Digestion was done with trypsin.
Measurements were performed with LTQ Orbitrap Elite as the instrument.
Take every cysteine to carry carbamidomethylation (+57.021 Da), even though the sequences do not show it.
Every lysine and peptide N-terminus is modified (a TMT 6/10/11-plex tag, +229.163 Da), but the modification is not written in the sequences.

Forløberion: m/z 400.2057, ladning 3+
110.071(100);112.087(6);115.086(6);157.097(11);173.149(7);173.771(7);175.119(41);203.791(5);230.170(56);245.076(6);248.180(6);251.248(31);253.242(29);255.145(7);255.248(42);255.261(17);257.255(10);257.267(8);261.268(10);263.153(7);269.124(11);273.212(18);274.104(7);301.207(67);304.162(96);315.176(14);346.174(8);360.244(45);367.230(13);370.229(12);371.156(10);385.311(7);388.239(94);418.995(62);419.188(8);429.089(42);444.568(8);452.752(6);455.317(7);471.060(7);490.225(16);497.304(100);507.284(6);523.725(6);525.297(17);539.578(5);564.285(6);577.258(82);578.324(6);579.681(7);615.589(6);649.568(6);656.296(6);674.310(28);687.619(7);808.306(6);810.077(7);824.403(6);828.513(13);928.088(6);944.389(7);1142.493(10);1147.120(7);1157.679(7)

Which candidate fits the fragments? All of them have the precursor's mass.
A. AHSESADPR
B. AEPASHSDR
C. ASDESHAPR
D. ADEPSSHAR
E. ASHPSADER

Answer: E
Per candidate, the matched b and y ions number 5 for A, 2 for B, 3 for C, 2 for D and 10 for E.

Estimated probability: 0.99
Assignments: H immonium 110.07, R-NH3 immonium 112.09, y(1) 175.12, intact tag 230.17, int. DE 245.08, b(3)²⁺ 263.15, a(1) 273.21, int. SAD 274.10, b(1) 301.21, y(2) 304.16, a(2) 360.24, b(2)-H2O 370.23, int. PSAD 371.16, b(2) 388.24, y(3) 419.19, y(4) 490.23, a(3) 497.30, b(3)-H2O 507.28, b(3) 525.30, y(5) 577.26, y(6)-H2O 656.30, y(6) 674.31